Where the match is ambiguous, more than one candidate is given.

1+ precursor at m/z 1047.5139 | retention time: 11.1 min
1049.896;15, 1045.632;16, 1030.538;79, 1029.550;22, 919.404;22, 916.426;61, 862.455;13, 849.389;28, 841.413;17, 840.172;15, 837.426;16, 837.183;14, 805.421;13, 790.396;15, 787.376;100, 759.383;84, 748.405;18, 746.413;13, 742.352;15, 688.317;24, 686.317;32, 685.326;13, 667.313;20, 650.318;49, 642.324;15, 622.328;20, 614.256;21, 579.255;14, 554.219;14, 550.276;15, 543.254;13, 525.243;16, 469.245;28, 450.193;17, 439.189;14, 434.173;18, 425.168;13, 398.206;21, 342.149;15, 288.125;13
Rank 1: KAYSEAHEI
Estimated probability: 99%
Other possibilities: none close
Modifications: none | Chemical formula: C46H70N12O16 | Calculated mass: 1046.5033 Da | Share of listed intensity explained: 44% | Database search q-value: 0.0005 | Protein match: 14-3-3 protein gamma (YWHAG, P61981) | Measured neutral mass: 1046.507 Da
Assignments: 398.206 [y3], 469.245 [y4], 685.326 [y6], 919.404 [y8], 650.318 [b6], 787.376 [b7], 916.426 [b8], 667.313 [y6-H2O], 622.328 [a6], 759.383 [a7], 288.125 [internal-SEA]

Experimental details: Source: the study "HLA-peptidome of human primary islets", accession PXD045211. Sample organism: Homo sapiens. The sample: material: pancreatic islets; clinical group: non-diabetic donor; treatment: none (untreated); extract: HLA class I-bound peptides (W6/32 immunoprecipitation). The peptides were analyzed without enzymatic digestion. Mass spectrometer: timsTOF SCP.